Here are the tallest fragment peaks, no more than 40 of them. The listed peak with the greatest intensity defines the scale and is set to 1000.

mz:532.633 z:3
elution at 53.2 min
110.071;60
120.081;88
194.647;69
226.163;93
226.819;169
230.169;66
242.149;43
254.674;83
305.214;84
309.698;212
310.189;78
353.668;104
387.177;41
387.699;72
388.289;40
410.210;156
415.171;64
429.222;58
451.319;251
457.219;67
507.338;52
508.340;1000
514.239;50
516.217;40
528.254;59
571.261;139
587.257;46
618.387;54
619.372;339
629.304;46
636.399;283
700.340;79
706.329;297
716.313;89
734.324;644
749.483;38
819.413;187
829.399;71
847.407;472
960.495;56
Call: FATHGGYLLQGK(tmtpro) 99%
Modifications: a TMTpro tag on K12; Elemental formula: C68[13C]7H115N17[15N]2O19; Share of listed intensity explained: 79%; Order not fixed by the main ion series: F1-H4
Ion assignments: [(508.340, "y2"), (734.324, "b7"), (847.407, "b8"), (619.372, "y3-NH3"), (706.329, "a7"), (636.399, "y3"), (451.319, "y1"), (819.413, "a8"), (571.261, "b6"), (226.163, "y1^2"), (716.313, "b7-H2O"), (120.081, "immonium F"), (305.214, "whole tag"), (254.674, "y2^2"), (310.189, "y3-NH3^2"), (829.399, "b8-H2O"), (457.219, "b4"), (415.171, "HGGY internal"), (110.071, "immonium H"), (429.222, "a4"), (960.495, "b9"), (618.387, "y3-H2O"), (514.239, "b5"), (242.149, "LQ internal"), (749.483, "y4")]

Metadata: Proteins were subjected to digestion with trypsin. Measurements were performed with Orbitrap Fusion Lumos as the instrument.